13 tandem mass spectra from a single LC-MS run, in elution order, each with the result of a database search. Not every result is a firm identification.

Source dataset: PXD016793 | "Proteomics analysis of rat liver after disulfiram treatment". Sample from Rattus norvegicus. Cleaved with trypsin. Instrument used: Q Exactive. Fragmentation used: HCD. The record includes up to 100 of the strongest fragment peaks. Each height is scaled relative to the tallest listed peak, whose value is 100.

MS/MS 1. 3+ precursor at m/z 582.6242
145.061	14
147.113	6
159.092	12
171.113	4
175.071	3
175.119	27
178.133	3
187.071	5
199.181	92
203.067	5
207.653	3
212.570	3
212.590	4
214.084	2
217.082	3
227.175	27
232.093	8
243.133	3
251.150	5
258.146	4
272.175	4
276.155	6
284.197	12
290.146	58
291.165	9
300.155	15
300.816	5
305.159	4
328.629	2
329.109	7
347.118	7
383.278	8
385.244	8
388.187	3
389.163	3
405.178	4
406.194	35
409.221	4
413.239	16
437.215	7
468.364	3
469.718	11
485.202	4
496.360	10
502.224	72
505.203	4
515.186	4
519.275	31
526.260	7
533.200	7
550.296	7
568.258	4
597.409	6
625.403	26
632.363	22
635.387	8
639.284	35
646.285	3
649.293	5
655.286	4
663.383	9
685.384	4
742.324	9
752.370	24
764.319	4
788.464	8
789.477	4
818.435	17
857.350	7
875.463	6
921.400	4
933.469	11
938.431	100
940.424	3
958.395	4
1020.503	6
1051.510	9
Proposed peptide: unknown
Neutral mass: 1744.851 Da

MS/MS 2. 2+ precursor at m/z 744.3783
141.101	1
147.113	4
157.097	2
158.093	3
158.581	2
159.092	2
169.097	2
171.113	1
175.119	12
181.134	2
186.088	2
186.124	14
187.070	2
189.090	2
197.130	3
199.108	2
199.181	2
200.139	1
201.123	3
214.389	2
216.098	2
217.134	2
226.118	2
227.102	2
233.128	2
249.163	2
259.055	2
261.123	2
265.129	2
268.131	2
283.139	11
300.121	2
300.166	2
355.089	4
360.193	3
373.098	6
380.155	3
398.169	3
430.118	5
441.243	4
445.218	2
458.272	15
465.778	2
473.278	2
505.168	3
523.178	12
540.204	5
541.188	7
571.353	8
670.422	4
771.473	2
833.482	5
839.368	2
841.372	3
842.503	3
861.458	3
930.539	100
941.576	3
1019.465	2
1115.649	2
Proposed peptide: (fo)-DDNGKPYVLPSVR
Est. probability: 90%
Neutral mass: 1486.742 Da
Fragment matches:
- 158.093: y1-NH3+
- 175.119: y1+
- 186.124: internal-GK
- 233.128: internal-PY-CO
- 259.055: b2+
- 261.123: internal-PY
- 300.166: internal-NGK
- 355.089: b3-H2O+
- 360.193: internal-PYV
- 373.098: b3+
- 430.118: b4+
- 441.243: y4-NH3+
- 458.272: y4+
- 465.778: y8++
- 540.204: b5-H2O+
- 541.188: b5-NH3+
- 571.353: y5+
- 670.422: y6+
- 833.482: y7+
- 930.539: y8+
- 1115.649: y10+

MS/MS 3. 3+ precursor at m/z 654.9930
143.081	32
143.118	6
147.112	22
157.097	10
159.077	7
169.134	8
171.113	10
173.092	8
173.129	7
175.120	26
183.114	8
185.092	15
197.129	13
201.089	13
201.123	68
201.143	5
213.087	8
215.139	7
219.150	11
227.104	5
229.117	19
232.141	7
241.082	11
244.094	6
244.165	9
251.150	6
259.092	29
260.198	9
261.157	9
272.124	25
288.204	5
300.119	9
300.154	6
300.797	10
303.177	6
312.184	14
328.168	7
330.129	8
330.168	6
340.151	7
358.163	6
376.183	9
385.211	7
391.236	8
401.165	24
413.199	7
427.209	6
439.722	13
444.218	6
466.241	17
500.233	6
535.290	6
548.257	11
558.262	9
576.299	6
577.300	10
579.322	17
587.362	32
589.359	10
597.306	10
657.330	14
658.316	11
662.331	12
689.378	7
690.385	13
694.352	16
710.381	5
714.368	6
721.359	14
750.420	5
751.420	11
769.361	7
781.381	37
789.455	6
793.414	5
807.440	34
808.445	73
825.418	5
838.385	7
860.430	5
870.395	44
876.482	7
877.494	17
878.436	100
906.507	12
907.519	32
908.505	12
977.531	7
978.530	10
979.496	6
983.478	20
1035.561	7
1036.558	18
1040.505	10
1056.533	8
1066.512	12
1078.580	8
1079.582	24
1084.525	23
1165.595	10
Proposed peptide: TGDLRDPDLTPSDIYGAR picked at isotope +1
Est. probability: 99%
Neutral mass: 1961.957 Da (M+1 peak)
Fragment matches:
- 159.077: b2+
- 175.120: y1+
- 300.119: internal-PSD
- 303.177: y3+
- 330.168: internal-DLT
- 401.165: internal-TPSD
- 439.722: y8++
- 466.241: y4+
- 579.322: y5+
- 658.316: b6+
- 694.352: y6+
- 781.381: y7+
- 860.430: y8-H2O+
- 870.395: b8+
- 878.436: y8+
- 983.478: b9+
- 1056.533: a10+
- 1066.512: b10-H2O+
- 1084.525: b10+

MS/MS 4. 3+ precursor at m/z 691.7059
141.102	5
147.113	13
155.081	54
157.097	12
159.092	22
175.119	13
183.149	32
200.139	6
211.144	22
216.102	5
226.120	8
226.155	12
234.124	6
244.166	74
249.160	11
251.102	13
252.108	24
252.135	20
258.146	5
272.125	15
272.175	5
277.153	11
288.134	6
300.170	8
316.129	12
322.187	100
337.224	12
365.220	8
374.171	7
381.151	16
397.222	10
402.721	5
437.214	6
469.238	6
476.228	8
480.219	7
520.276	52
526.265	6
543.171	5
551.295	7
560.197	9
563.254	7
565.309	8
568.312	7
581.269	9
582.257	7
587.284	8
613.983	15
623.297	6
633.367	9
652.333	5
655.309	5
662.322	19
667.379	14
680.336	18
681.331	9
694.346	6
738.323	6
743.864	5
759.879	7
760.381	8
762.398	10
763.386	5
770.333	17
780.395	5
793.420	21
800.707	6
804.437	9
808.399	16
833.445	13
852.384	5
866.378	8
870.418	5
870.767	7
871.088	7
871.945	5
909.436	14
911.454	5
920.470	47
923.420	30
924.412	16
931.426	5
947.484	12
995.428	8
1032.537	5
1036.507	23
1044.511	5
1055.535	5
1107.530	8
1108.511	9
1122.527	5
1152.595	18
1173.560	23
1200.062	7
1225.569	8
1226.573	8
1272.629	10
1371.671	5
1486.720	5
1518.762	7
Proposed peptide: GH(cam)EVTVLKPSAYYVLDPK
Est. probability: 35%
Alternative assignments: (cam)-GHEVTVLKPSAYYVLDPK [35%]
Neutral mass: 2072.096 Da
Fragment matches, taking the likeliest candidate:
- 147.113: y1+
- 226.155: y2-H2O+
- 244.166: y2+
- 252.108: b2+
- 381.151: b3+
- 480.219: b4+
- 563.254: b5-H2O+
- 581.269: b5+
- 662.322: b6-H2O+
- 680.336: b6+
- 793.420: b7+
- 1055.535: y9+
- 1152.595: y10+

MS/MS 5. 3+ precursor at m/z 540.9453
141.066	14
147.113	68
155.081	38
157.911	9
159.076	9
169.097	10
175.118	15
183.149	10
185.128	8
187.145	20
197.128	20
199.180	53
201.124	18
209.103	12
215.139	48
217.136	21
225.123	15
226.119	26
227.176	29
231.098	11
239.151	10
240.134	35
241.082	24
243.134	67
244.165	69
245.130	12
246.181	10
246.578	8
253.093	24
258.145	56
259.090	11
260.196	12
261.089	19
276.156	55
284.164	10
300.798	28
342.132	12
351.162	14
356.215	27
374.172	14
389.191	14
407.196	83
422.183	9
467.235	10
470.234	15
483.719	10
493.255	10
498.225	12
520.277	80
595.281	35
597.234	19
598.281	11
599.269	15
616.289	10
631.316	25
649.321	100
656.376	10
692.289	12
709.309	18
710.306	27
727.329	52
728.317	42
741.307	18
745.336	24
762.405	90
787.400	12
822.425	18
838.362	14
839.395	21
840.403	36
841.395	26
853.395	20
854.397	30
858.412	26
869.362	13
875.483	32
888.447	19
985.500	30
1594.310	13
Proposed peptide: QKTEEELLEIMEK picked at isotope +1
Est. probability: 75%
Alternative assignments: QKTEEEILEIMEK picked at isotope +1 [20%]
Neutral mass: 1619.814 Da (M+1 peak)
Fragment matches, taking the likeliest candidate:
- 147.113: y1+
- 199.180: internal-LL-CO
- 215.139: internal-EL-CO
- 217.136: internal-IM-CO
- 225.123: internal-EL-H2O
- 227.176: internal-LL
- 231.098: internal-TE
- 239.151: b2-H2O+
- 240.134: b2-NH3+
- 241.082: internal-EE-H2O
- 243.134: internal-EL
- 245.130: internal-IM
- 258.145: y2-H2O+
- 259.090: internal-EE
- 261.089: internal-ME
- 276.156: y2+
- 356.215: internal-ELL
- 374.172: internal-EIM
- 389.191: y3-H2O+
- 407.196: y3+
- 520.277: y4+
- 598.281: b5-H2O+
- 599.269: b5-NH3+
- 616.289: b5+
- 631.316: y5-H2O+
- 649.321: y5+
- 727.329: b6-H2O+
- 728.317: b6-NH3+
- 745.336: b6+
- 762.405: y6+
- 840.403: b7-H2O+
- 841.395: b7-NH3+
- 858.412: b7+
- 875.483: y7+

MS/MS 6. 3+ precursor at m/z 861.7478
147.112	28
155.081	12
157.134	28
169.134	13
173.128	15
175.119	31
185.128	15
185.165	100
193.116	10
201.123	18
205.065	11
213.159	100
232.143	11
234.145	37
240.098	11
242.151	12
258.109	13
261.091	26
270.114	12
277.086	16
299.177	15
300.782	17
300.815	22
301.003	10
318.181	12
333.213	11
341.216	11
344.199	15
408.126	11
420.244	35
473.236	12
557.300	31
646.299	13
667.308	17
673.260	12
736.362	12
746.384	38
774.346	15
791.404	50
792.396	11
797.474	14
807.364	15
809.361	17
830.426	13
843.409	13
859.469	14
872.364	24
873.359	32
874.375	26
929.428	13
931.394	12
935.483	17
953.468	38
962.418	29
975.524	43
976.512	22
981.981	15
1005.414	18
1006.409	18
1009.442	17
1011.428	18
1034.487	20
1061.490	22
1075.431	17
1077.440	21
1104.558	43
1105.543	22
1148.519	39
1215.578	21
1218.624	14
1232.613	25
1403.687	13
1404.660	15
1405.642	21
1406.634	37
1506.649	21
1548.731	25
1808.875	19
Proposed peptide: VLMEM(ox)GPPYSTQQELASFHSVSK picked at isotope +1
Est. probability: 98%
Neutral mass: 2582.222 Da (M+1 peak)
Fragment matches:
- 147.112: y1+
- 185.165: a2+
- 213.159: b2+
- 234.145: y2+
- 333.213: y3+
- 344.199: b3+
- 408.126: internal-MEM(ox)
- 420.244: y4+
- 473.236: b4+
- 557.300: y5+
- 774.346: b7+
- 791.404: y7+
- 953.468: y17++
- 975.524: y9+
- 981.981: y18++
- 1104.558: y10+
- 1232.613: y11+
- 1808.875: y16+

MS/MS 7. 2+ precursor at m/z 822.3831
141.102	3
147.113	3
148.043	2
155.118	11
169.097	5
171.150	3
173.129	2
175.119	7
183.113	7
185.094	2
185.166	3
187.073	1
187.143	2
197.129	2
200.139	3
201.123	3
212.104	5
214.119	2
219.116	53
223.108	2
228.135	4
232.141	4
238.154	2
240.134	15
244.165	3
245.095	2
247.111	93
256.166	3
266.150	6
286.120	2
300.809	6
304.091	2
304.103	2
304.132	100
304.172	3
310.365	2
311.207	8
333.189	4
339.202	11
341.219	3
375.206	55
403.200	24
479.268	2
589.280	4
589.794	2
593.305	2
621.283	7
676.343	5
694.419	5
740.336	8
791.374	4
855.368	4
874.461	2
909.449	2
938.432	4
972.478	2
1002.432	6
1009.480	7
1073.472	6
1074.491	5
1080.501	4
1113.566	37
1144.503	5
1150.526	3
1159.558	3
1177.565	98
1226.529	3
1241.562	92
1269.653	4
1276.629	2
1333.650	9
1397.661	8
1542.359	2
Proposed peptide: M(ox)VGVPAAFDMM(diox)LTGR
Est. probability: 50%
Alternative assignments: M(ox)VGVPAAFDM(diox)MLTGR [40%]
Neutral mass: 1642.752 Da
Fragment matches, taking the likeliest candidate:
- 141.102: internal-PA-CO
- 169.097: internal-PA
- 175.119: y1+
- 183.113: b2-CH4SO+
- 197.129: internal-VP
- 219.116: a2+
- 232.141: y2+
- 240.134: b3-CH4SO+
- 247.111: b2+
- 256.166: internal-VGV
- 286.120: b3-H2O+
- 304.132: b3+
- 333.189: y3+
- 339.202: b4-CH4SO+
- 375.206: a4+
- 403.200: b4+
- 621.283: y11++
- 740.336: y6+
- 855.368: y7+
- 1002.432: y8+
- 1073.472: y9+
- 1144.503: y10+
- 1241.562: y11+
- 1397.661: y13+

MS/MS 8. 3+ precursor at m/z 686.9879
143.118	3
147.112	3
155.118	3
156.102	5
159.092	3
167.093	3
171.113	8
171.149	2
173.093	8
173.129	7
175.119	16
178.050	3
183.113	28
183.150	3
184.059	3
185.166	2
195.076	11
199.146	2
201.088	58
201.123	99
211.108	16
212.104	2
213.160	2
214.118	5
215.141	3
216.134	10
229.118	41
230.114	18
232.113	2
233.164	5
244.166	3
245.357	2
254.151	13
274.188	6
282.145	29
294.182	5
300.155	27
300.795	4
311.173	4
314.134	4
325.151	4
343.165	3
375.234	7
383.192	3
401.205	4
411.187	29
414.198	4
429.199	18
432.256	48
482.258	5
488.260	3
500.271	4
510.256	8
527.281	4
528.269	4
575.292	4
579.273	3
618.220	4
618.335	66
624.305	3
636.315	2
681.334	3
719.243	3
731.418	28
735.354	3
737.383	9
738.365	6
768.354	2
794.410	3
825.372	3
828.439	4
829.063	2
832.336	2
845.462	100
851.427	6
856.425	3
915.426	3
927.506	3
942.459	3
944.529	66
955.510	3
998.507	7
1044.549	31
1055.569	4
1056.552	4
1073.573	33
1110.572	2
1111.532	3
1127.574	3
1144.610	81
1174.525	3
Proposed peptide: TQPTDEEM(ox)LFIYSH(cam)FK
Est. probability: 40%
Neutral mass: 2057.942 Da
Fragment matches:
- 147.112: y1+
- 212.104: b2-H2O+
- 230.114: b2+
- 294.182: y2+
- 411.187: b4-NH3+
- 488.260: y3+
- 575.292: y4+
- 738.365: y5+
- 851.427: y6+
- 915.426: y14++
- 998.507: y7+

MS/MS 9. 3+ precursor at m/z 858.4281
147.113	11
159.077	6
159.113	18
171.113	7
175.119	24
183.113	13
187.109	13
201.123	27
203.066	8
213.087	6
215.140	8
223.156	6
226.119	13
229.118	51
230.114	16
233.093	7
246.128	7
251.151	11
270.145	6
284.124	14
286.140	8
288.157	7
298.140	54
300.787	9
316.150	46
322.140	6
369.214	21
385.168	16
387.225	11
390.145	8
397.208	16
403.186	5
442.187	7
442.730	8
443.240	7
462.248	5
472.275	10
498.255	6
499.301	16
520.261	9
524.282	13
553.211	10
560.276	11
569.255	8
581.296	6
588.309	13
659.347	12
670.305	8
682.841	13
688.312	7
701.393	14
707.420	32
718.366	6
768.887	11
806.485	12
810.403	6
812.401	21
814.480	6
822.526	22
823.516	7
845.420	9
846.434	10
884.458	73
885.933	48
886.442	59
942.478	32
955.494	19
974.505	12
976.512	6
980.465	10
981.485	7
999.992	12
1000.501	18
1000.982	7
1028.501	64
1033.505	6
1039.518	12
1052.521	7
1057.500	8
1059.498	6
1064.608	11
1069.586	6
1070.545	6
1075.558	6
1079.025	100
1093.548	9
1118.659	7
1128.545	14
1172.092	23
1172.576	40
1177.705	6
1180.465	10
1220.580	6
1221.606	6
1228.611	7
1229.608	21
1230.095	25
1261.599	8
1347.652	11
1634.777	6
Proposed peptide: IDSVTGDIFSTAPLDRETESVYR picked at isotope +2
Est. probability: 99%
Neutral mass: 2572.262 Da (M+2 peak)
Fragment matches:
- 159.077: internal-TG
- 159.113: internal-SV-CO
- 175.119: y1+
- 187.109: internal-SV
- 201.123: a2+
- 203.066: internal-DS
- 229.118: b2+
- 270.145: internal-TAP
- 286.140: internal-GDI
- 288.157: a3+
- 298.140: b3-H2O+
- 316.150: b3+
- 397.208: b4-H2O+
- 498.255: b5-H2O+
- 520.261: y8++
- 524.282: y4+
- 569.255: y9-NH3++
- 670.305: b7-H2O+
- 682.841: y11++
- 688.312: b7+
- 718.366: y12++
- 768.887: y13++
- 812.401: y14++
- 885.933: y15++
- 886.442: y15++ isotope
- 942.478: y16++
- 999.992: y17++
- 1000.501: y17++ isotope
- 1028.501: y18++
- 1039.518: y8+
- 1059.498: b20-NH3++
- 1079.025: y19++
- 1220.580: y22-H2O++
- 1347.652: y11-NH3+

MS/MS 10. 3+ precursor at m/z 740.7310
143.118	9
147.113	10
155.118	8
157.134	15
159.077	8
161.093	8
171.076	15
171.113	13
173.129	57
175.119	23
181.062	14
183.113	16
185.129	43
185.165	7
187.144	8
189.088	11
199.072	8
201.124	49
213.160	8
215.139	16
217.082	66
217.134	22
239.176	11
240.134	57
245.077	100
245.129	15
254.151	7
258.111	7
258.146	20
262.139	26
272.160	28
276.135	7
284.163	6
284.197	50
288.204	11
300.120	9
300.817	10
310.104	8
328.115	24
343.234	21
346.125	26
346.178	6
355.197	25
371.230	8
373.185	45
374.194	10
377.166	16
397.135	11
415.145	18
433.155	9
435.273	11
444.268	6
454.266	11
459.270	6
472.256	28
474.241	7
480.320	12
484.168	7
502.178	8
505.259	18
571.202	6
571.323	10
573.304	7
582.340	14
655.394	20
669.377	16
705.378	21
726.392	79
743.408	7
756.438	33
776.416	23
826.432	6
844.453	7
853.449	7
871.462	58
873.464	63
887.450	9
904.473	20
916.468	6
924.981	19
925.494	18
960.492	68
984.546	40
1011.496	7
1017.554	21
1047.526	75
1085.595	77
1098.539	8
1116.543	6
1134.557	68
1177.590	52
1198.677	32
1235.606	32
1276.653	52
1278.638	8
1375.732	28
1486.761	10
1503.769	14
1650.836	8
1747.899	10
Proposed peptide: VTGLTPFQVVC(cam)LQASLKDDK picked at isotope +1
Est. probability: 99%
Neutral mass: 2219.171 Da (M+1 peak)
Fragment matches:
- 147.113: y1+
- 173.129: a2+
- 183.113: b2-H2O+
- 189.088: y3++
- 201.124: b2+
- 240.134: b3-H2O+
- 254.151: internal-TGL-H2O
- 258.146: b3+
- 262.139: y2+
- 272.160: internal-TGL
- 343.234: a4+
- 346.178: internal-TPF
- 371.230: b4+
- 373.185: internal-PFQ
- 377.166: y3+
- 454.266: b5-H2O+
- 472.256: internal-PFQV
- 505.259: y4+
- 571.323: internal-PFQVV
- 705.378: y6+
- 776.416: y7+
- 826.432: b8-H2O+
- 844.453: b8+
- 887.450: y8-NH3+
- 904.473: y8+
- 916.468: y16-NH3++
- 924.981: y16++
- 1017.554: y9+
- 1177.590: y10+
- 1276.653: y11+
- 1375.732: y12+
- 1486.761: y13-NH3+
- 1503.769: y13+
- 1650.836: y14+
- 1747.899: y15+

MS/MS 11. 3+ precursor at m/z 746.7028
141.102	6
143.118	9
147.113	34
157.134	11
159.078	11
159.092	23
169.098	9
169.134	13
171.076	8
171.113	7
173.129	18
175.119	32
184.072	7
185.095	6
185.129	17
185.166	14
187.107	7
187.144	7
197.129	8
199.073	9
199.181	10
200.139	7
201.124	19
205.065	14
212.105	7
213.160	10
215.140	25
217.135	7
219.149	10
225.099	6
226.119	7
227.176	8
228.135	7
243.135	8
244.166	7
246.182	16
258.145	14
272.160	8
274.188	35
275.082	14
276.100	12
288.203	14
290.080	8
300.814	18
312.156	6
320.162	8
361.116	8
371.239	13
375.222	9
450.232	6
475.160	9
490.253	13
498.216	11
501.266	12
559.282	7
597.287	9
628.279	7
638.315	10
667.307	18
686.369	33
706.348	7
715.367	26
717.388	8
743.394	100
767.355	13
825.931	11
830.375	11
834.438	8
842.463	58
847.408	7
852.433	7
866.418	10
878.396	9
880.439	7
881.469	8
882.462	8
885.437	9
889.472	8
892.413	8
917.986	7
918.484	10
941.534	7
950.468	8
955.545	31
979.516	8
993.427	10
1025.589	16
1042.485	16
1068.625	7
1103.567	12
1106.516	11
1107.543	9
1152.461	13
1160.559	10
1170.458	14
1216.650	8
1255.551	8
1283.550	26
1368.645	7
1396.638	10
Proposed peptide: GGC(cam)EAIVDTGTSLLVGPVDEVK with a sodium ion in place of a proton (+21.982 Da) (unlocalised)
Est. probability: 90%
Neutral mass: 2237.087 Da
Fragment matches:
- 147.113: y1+
- 246.182: y2+
- 275.082: b3+
- 312.156: internal-PVD
- 361.116: internal-C(cam)EA
- 375.222: y3+
- 475.160: b5+
- 490.253: y4+
- 686.369: y6+
- 743.394: y7+
- 825.931: y16++
- 842.463: y8+
- 882.462: y17++
- 917.986: y18++
- 918.484: y18++ isotope
- 955.545: y9+
- 1068.625: y10+
- 1152.461: b12-H2O+
- 1170.458: b12+
- 1255.551: a13+
- 1283.550: b13+
- 1368.645: a14+
- 1396.638: b14+

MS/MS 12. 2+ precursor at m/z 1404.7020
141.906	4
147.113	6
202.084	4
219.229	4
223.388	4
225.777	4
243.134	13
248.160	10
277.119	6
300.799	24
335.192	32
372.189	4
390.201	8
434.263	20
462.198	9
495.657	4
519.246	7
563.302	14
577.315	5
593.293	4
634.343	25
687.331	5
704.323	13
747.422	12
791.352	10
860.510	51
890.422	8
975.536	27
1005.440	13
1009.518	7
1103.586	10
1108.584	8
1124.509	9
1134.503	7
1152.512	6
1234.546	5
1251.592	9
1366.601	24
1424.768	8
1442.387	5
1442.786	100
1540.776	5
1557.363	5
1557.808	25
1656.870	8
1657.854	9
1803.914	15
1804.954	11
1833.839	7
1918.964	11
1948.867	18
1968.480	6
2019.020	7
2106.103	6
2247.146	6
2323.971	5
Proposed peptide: IEFEGQSVDFVDPNKQN(deam)LIAEVSTK
Est. probability: 99%
Neutral mass: 2807.389 Da
Fragment matches:
- 147.113: y1+
- 243.134: b2+
- 248.160: y2+
- 277.119: internal-EF
- 335.192: y3+
- 372.189: b3-H2O+
- 390.201: b3+
- 434.263: y4+
- 462.198: internal-FEGQ
- 519.246: b4+
- 563.302: y5+
- 634.343: y6+
- 704.323: b6+
- 747.422: y7+
- 791.352: b7+
- 860.510: y8+
- 890.422: b8+
- 975.536: y9+
- 1005.440: b9+
- 1009.518: y18++
- 1103.586: y10+
- 1134.503: b10-H2O+
- 1152.512: b10+
- 1234.546: b11-NH3+
- 1251.592: b11+
- 1366.601: b12+
- 1424.768: y13-H2O+
- 1442.786: y13+
- 1540.776: y14-NH3+
- 1557.808: y14+
- 1656.870: y15+
- 1803.914: y16+
- 1833.839: b16+
- 1918.964: y17+
- 1948.867: b17+

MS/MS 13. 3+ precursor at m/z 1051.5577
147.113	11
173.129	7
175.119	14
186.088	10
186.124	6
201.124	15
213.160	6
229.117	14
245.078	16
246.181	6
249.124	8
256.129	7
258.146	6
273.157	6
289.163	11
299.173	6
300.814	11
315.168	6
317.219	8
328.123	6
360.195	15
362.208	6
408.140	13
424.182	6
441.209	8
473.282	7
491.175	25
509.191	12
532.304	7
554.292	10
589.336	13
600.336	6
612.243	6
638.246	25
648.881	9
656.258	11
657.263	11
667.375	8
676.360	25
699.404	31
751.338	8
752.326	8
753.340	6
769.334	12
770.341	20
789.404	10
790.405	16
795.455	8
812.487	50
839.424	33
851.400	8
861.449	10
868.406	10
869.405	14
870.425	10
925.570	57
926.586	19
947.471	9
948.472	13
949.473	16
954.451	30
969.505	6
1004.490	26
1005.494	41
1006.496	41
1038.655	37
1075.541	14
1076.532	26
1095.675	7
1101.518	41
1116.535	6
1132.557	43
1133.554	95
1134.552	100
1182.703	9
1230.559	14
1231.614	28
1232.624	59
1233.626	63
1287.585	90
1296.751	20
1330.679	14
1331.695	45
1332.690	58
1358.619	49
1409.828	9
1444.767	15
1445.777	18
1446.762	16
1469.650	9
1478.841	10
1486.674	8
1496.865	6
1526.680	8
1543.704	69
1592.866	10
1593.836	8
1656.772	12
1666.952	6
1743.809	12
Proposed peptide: VEVSK(cam)VLILGSGGLSIGQAGEFDYSGSQAVK
Est. probability: 70%
Neutral mass: 3151.651 Da
Fragment matches:
- 147.113: y1+
- 201.124: a2+
- 229.117: b2+
- 246.181: y2+
- 258.146: y5-NH3++
- 299.173: internal-IGQ
- 315.168: internal-LGSG
- 317.219: y3+
- 532.304: y5+
- 589.336: y6+
- 600.336: b5+
- 648.881: b13++
- 676.360: y7+
- 699.404: b6+
- 795.455: b7-NH3+
- 812.487: b7+
- 839.424: y8+
- 925.570: b8+
- 948.472: y19-H2O++
- 954.451: y9+
- 1038.655: b9+
- 1095.675: b10+
- 1101.518: y10+
- 1182.703: b11+
- 1230.559: y11+
- 1287.585: y12+
- 1296.751: b13+
- 1358.619: y13+
- 1409.828: b14+
- 1469.650: y14-NH3+
- 1478.841: b15-H2O+
- 1486.674: y14+
- 1496.865: b15+
- 1526.680: y15-NH3+
- 1543.704: y15+
- 1656.772: y16+
- 1666.952: b17+
- 1743.809: y17+